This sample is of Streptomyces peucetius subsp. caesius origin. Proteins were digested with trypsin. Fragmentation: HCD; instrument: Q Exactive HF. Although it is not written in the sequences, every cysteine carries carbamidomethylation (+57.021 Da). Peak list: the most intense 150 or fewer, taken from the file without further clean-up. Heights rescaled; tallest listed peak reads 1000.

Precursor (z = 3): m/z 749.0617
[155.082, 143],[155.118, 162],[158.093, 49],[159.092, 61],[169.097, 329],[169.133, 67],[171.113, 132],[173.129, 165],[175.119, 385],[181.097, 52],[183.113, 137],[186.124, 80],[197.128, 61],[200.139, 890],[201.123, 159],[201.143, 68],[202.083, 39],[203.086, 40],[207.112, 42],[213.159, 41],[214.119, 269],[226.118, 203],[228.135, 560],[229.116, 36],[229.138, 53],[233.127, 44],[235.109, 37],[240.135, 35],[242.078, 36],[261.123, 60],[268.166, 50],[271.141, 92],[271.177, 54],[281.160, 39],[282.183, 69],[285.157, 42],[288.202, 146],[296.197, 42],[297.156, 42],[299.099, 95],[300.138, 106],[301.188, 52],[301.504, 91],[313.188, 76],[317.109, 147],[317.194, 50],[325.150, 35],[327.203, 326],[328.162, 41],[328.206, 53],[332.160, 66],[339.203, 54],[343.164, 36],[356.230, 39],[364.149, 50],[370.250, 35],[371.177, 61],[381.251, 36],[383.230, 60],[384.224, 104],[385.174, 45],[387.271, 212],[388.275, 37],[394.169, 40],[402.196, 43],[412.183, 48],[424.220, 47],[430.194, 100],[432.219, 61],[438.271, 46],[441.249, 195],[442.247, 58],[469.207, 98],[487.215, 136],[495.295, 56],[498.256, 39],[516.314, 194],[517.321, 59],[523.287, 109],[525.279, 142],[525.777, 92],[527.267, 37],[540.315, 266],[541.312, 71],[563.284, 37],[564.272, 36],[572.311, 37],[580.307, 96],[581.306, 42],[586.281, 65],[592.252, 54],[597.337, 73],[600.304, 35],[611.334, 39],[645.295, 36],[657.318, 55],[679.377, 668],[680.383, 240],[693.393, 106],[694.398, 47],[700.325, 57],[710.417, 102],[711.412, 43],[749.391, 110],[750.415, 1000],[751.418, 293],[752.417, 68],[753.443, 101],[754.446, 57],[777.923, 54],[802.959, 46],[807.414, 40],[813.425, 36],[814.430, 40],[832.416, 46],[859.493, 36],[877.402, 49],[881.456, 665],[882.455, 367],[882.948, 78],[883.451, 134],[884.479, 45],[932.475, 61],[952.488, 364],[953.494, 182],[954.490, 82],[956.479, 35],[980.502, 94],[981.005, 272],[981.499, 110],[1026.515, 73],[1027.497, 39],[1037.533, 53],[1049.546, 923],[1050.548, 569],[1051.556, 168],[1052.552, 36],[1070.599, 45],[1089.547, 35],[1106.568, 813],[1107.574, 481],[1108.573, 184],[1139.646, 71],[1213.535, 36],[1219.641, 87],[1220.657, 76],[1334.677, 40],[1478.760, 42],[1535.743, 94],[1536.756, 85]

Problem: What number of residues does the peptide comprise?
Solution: Residues: 22.

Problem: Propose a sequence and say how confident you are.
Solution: NIVNVGIGGSDLGPAMAYEVLR
Reliability: very high, 99%

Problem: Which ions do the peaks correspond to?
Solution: int(GP) (155.082), y1-NH3 (158.093), int(PA) (169.097), int(GI) (171.113), y1 (175.119), int(VN-CO) (186.124), a2 (200.139), a2 isotope (201.143), int(GGS) (202.083), int(AM) (203.086), int(AY-CO) (207.112), int(IV) (213.159), int(VN) (214.119), int(GPA) (226.118), b2 (228.135), b2 isotope (229.138), int(AY) (235.109), int(LGP) (268.166), int(NVG) (271.141), y2-NH3 (271.177), int(GIGG) (285.157), y2 (288.202), int(PAM) (300.138), int(VNV) (313.188), int(GGSD) (317.109), b3 (327.203), b3 isotope (328.206), int(LGPA) (339.203), int(AYE) (364.149), int(PAMA) (371.177), int(NVGI) (384.224), y3 (387.271), y3 isotope (388.275), b4-NH3 (424.220), b4 (441.249), y4 (516.314), y4 isotope (517.321), b5-NH3 (523.287), y9^2+ (525.279), y9^2+ isotope (525.777), b5 (540.315), b6-NH3 (580.307), b6-NH3 isotope (581.306), b6 (597.337), y5 (679.377), y5 isotope (680.383), b7-NH3 (693.393), b7-NH3 isotope (694.398), b7 (710.417), y7 (881.456), y7 isotope (882.455), y7 2nd isotope (883.451), y8 (952.488), y8 isotope (953.494), y8 2nd isotope (954.490), b11 (1026.515), y9 (1049.546), y9 isotope (1050.548), y9 2nd isotope (1051.556), y9 3rd isotope (1052.552), y10-NH3 (1089.547), y10 (1106.568), y10 isotope (1107.574), y10 2nd isotope (1108.573), y11 (1219.641), y12 (1334.677), y15 (1535.743), y15 isotope (1536.756)

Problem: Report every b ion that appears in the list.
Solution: b2, b3, b4, b5, b6, b7 and b11.

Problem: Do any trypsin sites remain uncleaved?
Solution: No missed cleavages.